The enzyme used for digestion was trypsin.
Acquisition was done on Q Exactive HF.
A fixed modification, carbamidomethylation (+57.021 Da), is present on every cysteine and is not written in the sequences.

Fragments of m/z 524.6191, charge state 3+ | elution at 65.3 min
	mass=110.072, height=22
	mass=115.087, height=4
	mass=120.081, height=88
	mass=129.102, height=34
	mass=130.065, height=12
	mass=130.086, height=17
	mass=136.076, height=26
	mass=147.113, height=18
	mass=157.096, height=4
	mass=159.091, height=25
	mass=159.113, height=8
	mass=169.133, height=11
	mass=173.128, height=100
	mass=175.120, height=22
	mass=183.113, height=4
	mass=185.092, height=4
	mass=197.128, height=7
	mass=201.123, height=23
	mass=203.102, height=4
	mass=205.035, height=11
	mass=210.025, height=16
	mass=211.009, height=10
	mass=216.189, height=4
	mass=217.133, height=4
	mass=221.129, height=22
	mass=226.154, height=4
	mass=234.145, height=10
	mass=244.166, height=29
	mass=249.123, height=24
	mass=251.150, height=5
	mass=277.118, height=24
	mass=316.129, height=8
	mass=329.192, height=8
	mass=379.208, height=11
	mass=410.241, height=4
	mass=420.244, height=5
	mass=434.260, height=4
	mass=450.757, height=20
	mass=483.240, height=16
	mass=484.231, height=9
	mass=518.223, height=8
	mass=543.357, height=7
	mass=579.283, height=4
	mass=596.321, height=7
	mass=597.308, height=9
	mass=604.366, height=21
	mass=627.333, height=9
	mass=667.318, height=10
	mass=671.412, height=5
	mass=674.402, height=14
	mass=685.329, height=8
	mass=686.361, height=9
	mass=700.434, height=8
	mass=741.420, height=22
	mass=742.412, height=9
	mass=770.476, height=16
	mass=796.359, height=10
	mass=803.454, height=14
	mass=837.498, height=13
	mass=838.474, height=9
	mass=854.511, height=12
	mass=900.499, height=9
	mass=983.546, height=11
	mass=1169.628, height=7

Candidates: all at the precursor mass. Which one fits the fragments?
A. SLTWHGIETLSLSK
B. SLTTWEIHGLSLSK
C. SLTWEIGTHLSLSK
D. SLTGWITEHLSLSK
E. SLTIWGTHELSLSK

(B)
Series b and y, matched ions: 5 for A, 10 for B, 5 for C, 5 for D and 5 for E.

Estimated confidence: almost certain
Peak annotations: y(1) = 147.113, y(2) = 234.145, y(4) = 434.260, y(6) = 604.366, y(7) = 741.420, y(8) = 854.511, y(9) = 983.546, y(10) = 1169.628, y(12)^2+ = 686.361, b(2) = 201.123, y(1)-H2O = 129.102, y(1)-NH3 = 130.086, y(11)-NH3^2+ = 627.333, b(2)-H2O = 183.113, a(2) = 173.128, internal TTWE = 518.223, immonium H = 110.072, immonium W = 159.091